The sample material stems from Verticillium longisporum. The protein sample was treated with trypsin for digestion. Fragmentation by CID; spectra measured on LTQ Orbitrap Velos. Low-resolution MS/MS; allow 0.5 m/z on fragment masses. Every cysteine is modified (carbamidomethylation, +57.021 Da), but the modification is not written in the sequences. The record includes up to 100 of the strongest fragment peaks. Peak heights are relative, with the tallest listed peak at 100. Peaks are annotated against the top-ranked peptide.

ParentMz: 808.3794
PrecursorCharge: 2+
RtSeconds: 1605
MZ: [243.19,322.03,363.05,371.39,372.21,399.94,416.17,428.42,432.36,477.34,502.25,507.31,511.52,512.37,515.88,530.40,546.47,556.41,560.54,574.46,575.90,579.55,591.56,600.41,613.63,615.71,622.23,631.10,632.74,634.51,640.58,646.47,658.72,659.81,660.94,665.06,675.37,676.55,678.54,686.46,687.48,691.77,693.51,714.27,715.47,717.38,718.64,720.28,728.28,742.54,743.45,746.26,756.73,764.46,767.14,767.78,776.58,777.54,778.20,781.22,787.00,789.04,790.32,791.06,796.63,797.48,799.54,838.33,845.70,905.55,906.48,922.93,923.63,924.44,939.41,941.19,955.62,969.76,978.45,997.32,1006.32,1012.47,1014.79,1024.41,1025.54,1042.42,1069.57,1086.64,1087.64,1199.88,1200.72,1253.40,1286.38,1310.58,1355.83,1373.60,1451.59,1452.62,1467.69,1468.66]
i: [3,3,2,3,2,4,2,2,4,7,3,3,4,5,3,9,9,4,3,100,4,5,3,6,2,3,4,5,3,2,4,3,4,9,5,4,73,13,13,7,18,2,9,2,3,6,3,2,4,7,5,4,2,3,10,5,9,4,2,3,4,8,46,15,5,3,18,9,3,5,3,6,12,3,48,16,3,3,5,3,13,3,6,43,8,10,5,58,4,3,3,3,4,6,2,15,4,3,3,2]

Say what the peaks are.
* 363.05 = y3 +SEK
* 477.34 = y5 +GG
* 574.46 = y6 +P
* 675.37 = y7 +T
* 838.33 = y8 +Y
* 939.41 = y9 +T
* 1086.64 = y10 +M[+15.9949]
* 1373.60 = y13 +SSI
* 687.48 = y13²⁺
* 243.19 = b2 +IE
* 530.40 = b5 +SSI
* 778.20 = b7 +M[+15.9949]T
* 941.19 = b8 +Y
* 1042.42 = b9 +T
* 1253.40 = b12 +PGG
* 678.54 = y13-H2O²⁺
* 512.37 = b5-H2O
* 1024.41 = b9-H2O
* 1451.59 = b14-H2O
* 502.25 = a5
* 799.54 = precursor-H2O²⁺
* 676.55 = y7+i
* 1025.54 = b9-H2O+i
* 1087.64 = y10+i
* 1452.62 = b14-H2O+i

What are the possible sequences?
{"IESSIM[+15.9949]TYTPGGSEK": 0.99}